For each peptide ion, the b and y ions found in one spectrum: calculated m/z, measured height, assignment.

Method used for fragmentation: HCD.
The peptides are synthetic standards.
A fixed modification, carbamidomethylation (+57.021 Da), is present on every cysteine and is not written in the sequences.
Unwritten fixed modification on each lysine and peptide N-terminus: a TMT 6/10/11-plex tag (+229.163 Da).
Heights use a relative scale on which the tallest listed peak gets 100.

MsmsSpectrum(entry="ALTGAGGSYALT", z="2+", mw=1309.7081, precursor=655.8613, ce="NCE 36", mz=[120.066, 233.150, 301.207, 414.291, 515.339, 572.361, 643.398, 700.419, 757.441, 844.473, 1007.536, 1078.573], intensity=[4, 17, 9, 14, 17, 24, 43, 16, 34, 100, 28, 27], label=["y1", "y2", "b1", "b2", "b3", "b4", "b5", "b6", "b7", "b8", "b9", "b10"])

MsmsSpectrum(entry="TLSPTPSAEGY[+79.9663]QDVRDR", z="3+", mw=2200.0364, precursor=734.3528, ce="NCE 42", mz=[175.119, 223.627, 273.161, 290.146, 330.675, 331.218, 394.704, 444.302, 446.247, 516.219, 531.334, 544.730, 545.315, 609.251, 628.387, 644.770, 660.342, 729.434, 736.812, 787.336, 913.519, 984.556, 1013.970, 1031.431, 1088.452, 1113.599, 1217.495, 1288.532, 1472.617], intensity=[34, 3, 37, 12, 4, 32, 3, 38, 2, 1, 100, 9, 8, 2, 2, 3, 2, 42, 12, 1, 3, 2, 1, 2, 5, 1, 2, 2, 1], label=["y1", "y3²⁺", "y4²⁺", "y2", "y5²⁺", "b1", "y6²⁺", "b2", "y3", "y7²⁺", "b3", "y8²⁺", "y4", "y9²⁺", "b4", "y10²⁺", "y5", "b5", "y12²⁺", "y13²⁺", "b7", "b8", "b16²⁺", "y7", "y8", "b9", "y9", "y10", "y12"])

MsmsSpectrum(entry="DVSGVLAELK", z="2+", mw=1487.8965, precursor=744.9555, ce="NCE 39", mz=[345.197, 376.276, 444.266, 489.360, 531.298, 588.319, 618.402, 687.387, 689.440, 800.472, 802.524, 871.509, 901.592, 958.613, 1000.551, 1045.646, 1113.635, 1144.714], intensity=[100, 68, 34, 49, 25, 53, 23, 64, 32, 41, 28, 32, 5, 11, 36, 17, 9, 11], label=["b1", "y1", "b2", "y2", "b3", "b4", "y3", "b5", "y4", "b6", "y5", "b7", "y6", "y7", "b8", "y8", "b9", "y9"])

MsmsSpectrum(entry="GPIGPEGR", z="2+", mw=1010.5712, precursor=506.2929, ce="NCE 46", mz=[175.119, 232.140, 287.192, 384.244, 458.236, 497.328, 515.257, 554.350, 628.341, 725.394, 780.445], intensity=[90, 96, 61, 21, 9, 37, 29, 100, 9, 11, 8], label=["y1", "y2", "b1", "b2", "y4", "b3", "y5", "b4", "y6", "y7", "b6"])

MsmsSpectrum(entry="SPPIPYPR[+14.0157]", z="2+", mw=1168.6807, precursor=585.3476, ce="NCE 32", mz=[189.135, 273.655, 286.187, 317.202, 378.724, 414.255, 427.250, 546.303, 624.392, 659.388, 756.440, 853.493, 884.508, 981.561], intensity=[10, 1, 6, 100, 2, 2, 54, 20, 46, 2, 12, 64, 22, 1], label=["y1", "y4²⁺", "y2", "b1", "y6²⁺", "b2", "y7²⁺", "y4", "b4", "y5", "y6", "y7", "b6", "b7"])

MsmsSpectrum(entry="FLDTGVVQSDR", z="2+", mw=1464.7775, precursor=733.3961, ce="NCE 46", mz=[175.119, 290.146, 377.178, 377.239, 490.323, 505.237, 604.305, 605.350, 703.373, 706.397, 760.395, 763.419, 861.442, 961.556, 976.469, 1089.553], intensity=[100, 9, 10, 49, 18, 6, 6, 53, 3, 17, 8, 66, 36, 2, 4, 3], label=["y1", "y2", "y3", "b1", "b2", "y4", "y5", "b3", "y6", "b4", "y7", "b5", "y8", "b7", "y9", "y10"])

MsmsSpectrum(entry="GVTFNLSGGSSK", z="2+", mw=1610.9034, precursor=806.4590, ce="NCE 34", mz=[287.192, 376.276, 386.260, 463.308, 487.308, 550.340, 607.361, 634.376, 664.383, 748.419, 751.415, 861.503, 864.499, 948.535, 978.542, 1005.557, 1062.578, 1125.610, 1149.610, 1226.658, 1236.642, 1325.726], intensity=[55, 46, 97, 30, 69, 19, 27, 39, 57, 75, 100, 43, 32, 21, 33, 7, 8, 21, 8, 29, 5, 3], label=["b1", "y1", "b2", "y2", "b3", "y3", "y4", "b4", "y5", "b5", "y6", "b6", "y7", "b7", "y8", "b8", "b9", "y9", "b10", "y10", "b11", "y11"])

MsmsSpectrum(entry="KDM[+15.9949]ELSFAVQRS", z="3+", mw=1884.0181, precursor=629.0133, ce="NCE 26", mz=[294.218, 351.731, 425.249, 489.278, 489.770, 546.312, 560.315, 589.828, 663.362, 698.881, 707.383, 748.415, 794.416, 812.444, 907.500, 1183.578], intensity=[3, 100, 6, 6, 15, 12, 9, 12, 9, 18, 6, 12, 9, 3, 6, 9], label=["b1²⁺", "b2²⁺", "b3²⁺", "y4", "b4²⁺", "b5²⁺", "y5", "b6²⁺", "b7²⁺", "b8²⁺", "y6", "b9²⁺", "y7", "b10²⁺", "y8", "y10"])

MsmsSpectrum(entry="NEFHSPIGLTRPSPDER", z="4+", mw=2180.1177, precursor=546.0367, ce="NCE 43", mz=[175.119, 286.147, 304.162, 344.213, 379.195, 422.711, 471.238, 473.256, 516.241, 564.294, 603.273, 620.324, 620.836, 669.362, 700.326, 712.878, 757.383, 844.415, 941.468, 1111.573], intensity=[32, 5, 100, 20, 8, 8, 2, 84, 3, 7, 2, 55, 5, 7, 11, 2, 3, 1, 1, 2], label=["y1", "y7³⁺", "y2", "b1", "b4²⁺", "b5²⁺", "b6²⁺", "b2", "y4", "y10²⁺", "y5", "b3", "y11²⁺", "y12²⁺", "y6", "y13²⁺", "b4", "b5", "b6", "b8"])